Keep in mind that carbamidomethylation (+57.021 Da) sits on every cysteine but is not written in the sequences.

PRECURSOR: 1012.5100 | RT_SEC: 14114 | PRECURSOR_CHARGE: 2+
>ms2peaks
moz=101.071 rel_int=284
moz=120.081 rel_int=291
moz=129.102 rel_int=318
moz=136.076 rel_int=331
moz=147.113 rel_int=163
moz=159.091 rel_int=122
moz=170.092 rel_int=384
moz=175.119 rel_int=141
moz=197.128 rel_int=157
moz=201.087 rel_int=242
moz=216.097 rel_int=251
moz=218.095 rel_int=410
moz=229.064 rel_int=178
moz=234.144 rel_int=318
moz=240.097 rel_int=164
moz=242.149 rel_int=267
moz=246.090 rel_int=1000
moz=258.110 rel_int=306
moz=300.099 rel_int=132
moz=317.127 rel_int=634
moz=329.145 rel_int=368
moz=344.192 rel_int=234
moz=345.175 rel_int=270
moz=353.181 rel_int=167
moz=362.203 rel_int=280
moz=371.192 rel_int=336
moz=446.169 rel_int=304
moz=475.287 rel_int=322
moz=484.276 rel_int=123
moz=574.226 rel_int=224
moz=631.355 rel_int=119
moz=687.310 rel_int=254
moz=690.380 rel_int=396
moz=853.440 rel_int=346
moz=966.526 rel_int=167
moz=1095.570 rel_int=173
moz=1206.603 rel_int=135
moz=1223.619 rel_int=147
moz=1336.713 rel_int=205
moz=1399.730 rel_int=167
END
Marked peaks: 147.113: y1 +K; 234.144: y2 +S; 362.203: y3 +Q; 475.287: y4 +I; 690.380: y6 +SQ; 853.440: y7 +Y; 966.526: y8 +I; 1095.570: y9 +E; 1223.619: y10 +Q; 1336.713: y11 +I; 246.090: b2 +NM; 317.127: b3 +A; 446.169: b4 +E; 574.226: b5 +Q; 687.310: b6 +I; 129.102: y1-18; 344.192: y3-18; 345.175: y3-17; 1206.603: y10-17; 229.064: b2-17; 300.099: b3-17; 218.095: a2; 201.087: internal AE; 216.097: internal SQ; 240.097: internal EQ-18; 242.149: internal QI; 258.110: internal EQ; 329.145: internal AEQ; 353.181: internal EQI-18; 371.192: internal EQI; 484.276: internal EQII; 101.071: Imm-Q; 136.076: Imm-Y
Peptide: NMAEQIIQEIYSQIQSK as its M+1 isotope
Confidence: 0.90
Elemental formula: C87H143N23O30S
Protein's organism: Homo sapiens
Observed mass: 2023.005 Da (M+1 peak)

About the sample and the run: Species: Homo sapiens. Sample conditions: material: peripheral blood mononuclear cells; treatment: inflammatory stimulation plus dexamethasone; extract: cytoplasmic proteins. Peptides were produced with trypsin as the protease. MS2 fragmentation method: HCD.